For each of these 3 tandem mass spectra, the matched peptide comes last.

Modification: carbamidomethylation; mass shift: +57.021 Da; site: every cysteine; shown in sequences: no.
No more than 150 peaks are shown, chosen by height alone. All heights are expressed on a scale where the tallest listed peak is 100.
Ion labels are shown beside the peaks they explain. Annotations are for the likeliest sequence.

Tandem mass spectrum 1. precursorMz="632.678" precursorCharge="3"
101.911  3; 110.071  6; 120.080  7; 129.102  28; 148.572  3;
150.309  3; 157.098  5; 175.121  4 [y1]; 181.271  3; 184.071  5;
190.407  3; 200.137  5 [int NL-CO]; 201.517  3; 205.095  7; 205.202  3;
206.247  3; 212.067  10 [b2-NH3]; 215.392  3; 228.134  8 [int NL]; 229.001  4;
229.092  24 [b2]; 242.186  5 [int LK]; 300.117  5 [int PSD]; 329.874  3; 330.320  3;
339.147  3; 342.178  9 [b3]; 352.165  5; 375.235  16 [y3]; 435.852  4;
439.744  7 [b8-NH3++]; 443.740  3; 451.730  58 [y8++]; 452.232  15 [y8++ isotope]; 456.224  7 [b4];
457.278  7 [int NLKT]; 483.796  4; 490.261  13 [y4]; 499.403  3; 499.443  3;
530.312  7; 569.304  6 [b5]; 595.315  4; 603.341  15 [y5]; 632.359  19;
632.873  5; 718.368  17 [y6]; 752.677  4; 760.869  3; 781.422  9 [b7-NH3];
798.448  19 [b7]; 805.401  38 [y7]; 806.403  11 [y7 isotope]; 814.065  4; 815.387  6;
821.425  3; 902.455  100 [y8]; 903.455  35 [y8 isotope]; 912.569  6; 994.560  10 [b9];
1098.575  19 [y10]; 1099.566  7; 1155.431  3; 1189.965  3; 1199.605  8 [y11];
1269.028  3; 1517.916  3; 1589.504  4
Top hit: NNLNLKTPVPSDIDISR (99%)
Mods: none
From protein: C-1-tetrahydrofolate synthase, cytoplasmic (MTHFD1, P11586)

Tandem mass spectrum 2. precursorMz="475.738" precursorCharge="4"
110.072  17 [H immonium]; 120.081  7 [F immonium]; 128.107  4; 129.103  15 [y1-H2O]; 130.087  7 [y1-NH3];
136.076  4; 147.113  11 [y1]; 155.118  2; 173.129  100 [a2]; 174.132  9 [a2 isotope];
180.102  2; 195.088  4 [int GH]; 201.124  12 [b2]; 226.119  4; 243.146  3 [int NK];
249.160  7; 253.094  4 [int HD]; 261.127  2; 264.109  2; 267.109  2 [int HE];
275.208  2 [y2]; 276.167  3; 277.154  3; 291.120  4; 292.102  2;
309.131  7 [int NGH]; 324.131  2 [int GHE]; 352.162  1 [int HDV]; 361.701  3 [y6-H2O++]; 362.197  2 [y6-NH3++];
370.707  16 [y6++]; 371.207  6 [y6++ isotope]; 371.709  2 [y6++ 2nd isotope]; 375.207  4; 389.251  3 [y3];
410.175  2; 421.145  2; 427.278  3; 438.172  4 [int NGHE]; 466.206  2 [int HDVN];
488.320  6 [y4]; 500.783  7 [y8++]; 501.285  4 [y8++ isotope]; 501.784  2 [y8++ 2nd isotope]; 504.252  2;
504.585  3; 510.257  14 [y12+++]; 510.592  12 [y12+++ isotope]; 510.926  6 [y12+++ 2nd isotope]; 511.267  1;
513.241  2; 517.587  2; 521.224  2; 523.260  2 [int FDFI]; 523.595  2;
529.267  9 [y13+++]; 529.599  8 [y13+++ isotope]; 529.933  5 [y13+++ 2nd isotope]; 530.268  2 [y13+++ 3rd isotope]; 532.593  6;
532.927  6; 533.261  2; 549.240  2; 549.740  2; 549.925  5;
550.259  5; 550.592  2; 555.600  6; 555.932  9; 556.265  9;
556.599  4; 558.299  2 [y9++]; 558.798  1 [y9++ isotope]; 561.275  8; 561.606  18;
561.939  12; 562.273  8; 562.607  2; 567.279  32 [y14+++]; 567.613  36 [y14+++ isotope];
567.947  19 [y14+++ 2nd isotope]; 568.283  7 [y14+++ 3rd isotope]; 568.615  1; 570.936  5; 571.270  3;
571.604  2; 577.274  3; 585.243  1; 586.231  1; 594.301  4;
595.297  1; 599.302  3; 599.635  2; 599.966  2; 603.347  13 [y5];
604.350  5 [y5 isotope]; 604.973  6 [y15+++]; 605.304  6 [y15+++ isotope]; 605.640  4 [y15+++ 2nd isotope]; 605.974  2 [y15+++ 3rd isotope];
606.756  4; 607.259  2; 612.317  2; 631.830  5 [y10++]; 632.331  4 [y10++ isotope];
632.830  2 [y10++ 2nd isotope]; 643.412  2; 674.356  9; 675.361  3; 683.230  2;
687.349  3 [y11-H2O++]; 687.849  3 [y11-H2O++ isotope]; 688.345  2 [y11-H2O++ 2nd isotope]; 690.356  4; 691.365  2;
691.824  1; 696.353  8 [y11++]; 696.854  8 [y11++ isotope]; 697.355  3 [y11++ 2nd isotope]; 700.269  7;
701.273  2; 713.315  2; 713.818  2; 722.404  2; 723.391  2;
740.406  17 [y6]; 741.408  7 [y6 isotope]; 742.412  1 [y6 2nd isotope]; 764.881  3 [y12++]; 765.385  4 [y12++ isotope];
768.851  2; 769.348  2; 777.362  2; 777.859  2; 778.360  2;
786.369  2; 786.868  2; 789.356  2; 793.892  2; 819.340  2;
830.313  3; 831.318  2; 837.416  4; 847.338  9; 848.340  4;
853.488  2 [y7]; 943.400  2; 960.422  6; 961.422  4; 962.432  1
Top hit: SLNGHEFDFIHDVNKK (99%)
Mods: none
From protein: Lactadherin (MFGE8, Q08431)

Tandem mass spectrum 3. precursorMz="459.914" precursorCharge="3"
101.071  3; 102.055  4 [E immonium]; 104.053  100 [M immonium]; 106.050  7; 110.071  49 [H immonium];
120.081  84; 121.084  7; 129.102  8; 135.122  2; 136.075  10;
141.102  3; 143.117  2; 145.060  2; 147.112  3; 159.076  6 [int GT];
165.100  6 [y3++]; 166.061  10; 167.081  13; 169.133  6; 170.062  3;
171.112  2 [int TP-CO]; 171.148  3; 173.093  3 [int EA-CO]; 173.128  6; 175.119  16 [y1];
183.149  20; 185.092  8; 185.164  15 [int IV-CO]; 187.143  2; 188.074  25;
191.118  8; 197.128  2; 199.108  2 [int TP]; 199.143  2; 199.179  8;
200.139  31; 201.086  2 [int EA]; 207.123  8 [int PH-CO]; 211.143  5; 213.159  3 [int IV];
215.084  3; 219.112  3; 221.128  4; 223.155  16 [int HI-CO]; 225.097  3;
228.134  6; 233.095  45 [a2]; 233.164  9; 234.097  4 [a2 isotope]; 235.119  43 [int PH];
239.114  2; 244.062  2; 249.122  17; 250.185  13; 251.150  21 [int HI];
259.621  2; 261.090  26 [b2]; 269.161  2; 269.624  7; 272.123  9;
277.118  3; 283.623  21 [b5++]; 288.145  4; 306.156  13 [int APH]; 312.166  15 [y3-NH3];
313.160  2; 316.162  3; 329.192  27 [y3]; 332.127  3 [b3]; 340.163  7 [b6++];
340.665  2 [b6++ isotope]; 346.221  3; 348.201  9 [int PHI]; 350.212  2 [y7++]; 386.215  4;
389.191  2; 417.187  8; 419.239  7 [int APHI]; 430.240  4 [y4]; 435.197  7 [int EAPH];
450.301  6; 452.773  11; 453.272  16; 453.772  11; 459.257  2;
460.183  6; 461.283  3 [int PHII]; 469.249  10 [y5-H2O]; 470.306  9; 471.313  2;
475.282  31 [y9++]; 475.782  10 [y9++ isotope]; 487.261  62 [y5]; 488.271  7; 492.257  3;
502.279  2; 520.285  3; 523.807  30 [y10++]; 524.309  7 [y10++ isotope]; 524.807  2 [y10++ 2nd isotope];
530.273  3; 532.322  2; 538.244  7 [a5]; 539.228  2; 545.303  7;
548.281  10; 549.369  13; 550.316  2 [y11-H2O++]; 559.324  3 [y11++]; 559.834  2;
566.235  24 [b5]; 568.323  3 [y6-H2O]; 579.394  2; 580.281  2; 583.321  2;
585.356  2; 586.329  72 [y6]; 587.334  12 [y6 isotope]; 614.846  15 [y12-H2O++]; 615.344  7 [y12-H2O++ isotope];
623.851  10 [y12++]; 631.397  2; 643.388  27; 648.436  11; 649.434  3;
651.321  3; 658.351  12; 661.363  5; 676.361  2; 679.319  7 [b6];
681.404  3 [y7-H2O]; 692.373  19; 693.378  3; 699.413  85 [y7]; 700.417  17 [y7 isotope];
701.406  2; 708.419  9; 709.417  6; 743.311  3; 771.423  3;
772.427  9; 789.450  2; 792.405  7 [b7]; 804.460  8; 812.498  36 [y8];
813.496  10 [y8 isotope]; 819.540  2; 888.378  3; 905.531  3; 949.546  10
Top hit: MEAPHIIVGTPGR (99%)
Mods: none
From protein: Eukaryotic initiation factor 4A-I (EIF4A1, P60842)

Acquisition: Sample origin: Homo sapiens. Tandem mass spectra were obtained by HCD.